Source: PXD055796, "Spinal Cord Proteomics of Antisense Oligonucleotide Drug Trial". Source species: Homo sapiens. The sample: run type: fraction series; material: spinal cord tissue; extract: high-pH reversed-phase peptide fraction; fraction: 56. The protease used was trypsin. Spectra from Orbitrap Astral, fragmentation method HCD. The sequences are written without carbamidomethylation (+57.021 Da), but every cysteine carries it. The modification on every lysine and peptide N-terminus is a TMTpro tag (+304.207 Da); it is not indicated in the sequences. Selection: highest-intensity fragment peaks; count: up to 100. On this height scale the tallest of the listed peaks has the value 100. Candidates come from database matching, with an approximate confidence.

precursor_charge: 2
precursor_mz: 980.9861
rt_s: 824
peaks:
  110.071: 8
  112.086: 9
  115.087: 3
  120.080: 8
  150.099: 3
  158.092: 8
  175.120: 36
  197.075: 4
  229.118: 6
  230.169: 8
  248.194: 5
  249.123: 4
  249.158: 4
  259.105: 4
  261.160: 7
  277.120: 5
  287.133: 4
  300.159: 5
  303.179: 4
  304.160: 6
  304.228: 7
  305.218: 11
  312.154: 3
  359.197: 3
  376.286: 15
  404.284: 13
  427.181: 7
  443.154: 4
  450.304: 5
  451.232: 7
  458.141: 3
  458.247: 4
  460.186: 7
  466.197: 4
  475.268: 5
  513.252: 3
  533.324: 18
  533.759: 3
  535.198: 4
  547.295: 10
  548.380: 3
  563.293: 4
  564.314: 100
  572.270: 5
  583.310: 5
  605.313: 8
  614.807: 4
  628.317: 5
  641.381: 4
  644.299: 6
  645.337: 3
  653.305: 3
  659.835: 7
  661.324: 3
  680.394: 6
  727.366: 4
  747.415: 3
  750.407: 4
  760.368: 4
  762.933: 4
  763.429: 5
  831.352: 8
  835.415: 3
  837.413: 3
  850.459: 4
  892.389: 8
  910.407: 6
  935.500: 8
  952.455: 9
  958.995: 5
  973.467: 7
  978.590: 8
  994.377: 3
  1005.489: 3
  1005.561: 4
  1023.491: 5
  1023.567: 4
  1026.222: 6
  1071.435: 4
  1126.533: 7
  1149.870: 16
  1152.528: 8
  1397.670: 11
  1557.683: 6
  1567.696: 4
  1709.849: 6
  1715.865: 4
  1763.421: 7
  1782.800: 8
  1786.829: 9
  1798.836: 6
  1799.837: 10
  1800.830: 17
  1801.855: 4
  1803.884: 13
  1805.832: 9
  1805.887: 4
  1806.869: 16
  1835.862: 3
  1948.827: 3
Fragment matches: 112.086 = imm R-NH3; 120.080 = imm F; 158.092 = y1-NH3; 175.120 = y1; 287.133 = y2-NH3; 304.160 = y2; 376.286 = a1; 404.284 = b1; 451.232 = y3; 460.186 = int(LCAD); 533.324 = b2; 547.295 = y4-NH3; 564.314 = y4; 661.324 = y5-H2O; 680.394 = b3; 892.389 = y7-H2O; 910.407 = y7; 1005.489 = y8-H2O; 1023.491 = y8; 1152.528 = y9; 1397.670 = b9; 1557.683 = y12; 1786.829 = b12
Call: VEFEELCADLFER
Assignment confidence: 99%
Calculated monoisotopic mass: 1959.9573 Da | Share of listed intensity explained: 42% | Bonds covered: 10 of 12 | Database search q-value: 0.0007 | Source protein: Hypoxia up-regulated protein 1 (HYOU1, Q9Y4L1) | Taxon: Homo sapiens | Stretches of unproven order: C7-D9